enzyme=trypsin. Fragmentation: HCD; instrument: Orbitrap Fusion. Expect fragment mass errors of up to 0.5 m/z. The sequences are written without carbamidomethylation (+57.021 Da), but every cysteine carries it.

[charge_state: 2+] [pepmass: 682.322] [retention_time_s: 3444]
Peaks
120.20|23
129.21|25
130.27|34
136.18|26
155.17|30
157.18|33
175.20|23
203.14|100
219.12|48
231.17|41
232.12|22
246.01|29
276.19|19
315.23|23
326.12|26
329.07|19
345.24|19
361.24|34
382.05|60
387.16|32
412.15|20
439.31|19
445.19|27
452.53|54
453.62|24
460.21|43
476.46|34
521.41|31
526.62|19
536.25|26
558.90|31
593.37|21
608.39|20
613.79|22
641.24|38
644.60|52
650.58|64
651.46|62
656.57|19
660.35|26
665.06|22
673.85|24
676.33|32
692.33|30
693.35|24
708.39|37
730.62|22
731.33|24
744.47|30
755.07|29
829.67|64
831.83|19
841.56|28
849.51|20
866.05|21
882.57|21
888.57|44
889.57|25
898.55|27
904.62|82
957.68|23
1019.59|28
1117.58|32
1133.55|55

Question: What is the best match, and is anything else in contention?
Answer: MVNDPVGDM(ox)LTR
Estimated confidence: confident, 99%

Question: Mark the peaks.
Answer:
ion	m/z
y1	175.20
y2	276.19
y4	536.25
y6	708.39
y8	904.62
y9	1019.59
y10	1133.55
b2	231.17
b3	345.24
b4	460.21
y1-H2O	157.18
a2	203.14

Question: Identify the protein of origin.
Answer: Small ribosomal subunit protein uS8 (rpsH, A0A1S1PAI5), residues 1 to 12.

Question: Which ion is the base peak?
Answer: The ion a2 accounts for m/z 203.14: the first 2 residues (MV), charge 1+, minus CO.

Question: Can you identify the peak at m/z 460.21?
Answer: The annotation at m/z 460.21 is b4, which stands for the first 4 residues (MVND), charge 1+.

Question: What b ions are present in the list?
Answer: b2, b3 and b4.